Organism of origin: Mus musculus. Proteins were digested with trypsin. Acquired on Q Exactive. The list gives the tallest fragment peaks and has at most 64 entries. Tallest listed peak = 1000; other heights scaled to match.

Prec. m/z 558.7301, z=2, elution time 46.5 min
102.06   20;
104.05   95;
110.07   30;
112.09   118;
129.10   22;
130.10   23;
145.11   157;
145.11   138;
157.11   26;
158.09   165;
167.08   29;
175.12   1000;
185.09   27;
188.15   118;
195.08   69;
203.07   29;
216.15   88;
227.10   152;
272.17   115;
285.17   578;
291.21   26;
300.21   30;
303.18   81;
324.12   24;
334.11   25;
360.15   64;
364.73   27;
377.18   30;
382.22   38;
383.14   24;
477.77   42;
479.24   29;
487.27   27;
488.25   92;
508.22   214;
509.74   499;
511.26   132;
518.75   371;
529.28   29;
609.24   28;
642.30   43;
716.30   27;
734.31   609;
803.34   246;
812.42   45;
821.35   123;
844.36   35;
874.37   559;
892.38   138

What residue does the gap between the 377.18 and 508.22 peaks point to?
For a gap of 131.04, the match is methionine (M), with residue mass 131.04.

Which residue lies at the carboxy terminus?
Arginine (R).

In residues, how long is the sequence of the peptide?
The peptide is 8 residues long.

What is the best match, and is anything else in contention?
1. (+144.10)-AS(+79.97)PEMSDR [99%]

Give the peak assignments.
- y1, 175.12
- y3, 377.18
- y4, 508.22
- y6, 734.31
- b1, 216.15
- b2, 383.14
- b4, 609.24
- y1-H2O, 157.11
- y1-NH3, 158.09
- y3-NH3, 360.15
- y6-H2O, 716.30
- y7-H3PO4, 803.34
- b2-H3PO4, 285.17
- b3-H3PO4, 382.22
- b4-H3PO4, 511.26
- b5-H3PO4, 642.30
- b7-H3PO4, 844.36
- a1, 188.15
- p-H3PO4++, 509.74
- SD internal, 203.07
- PE internal, 227.10
- MSD internal, 334.11
- immonium E, 102.06
- immonium M, 104.05
- immonium R-NH3, 112.09
- tag ion, 145.11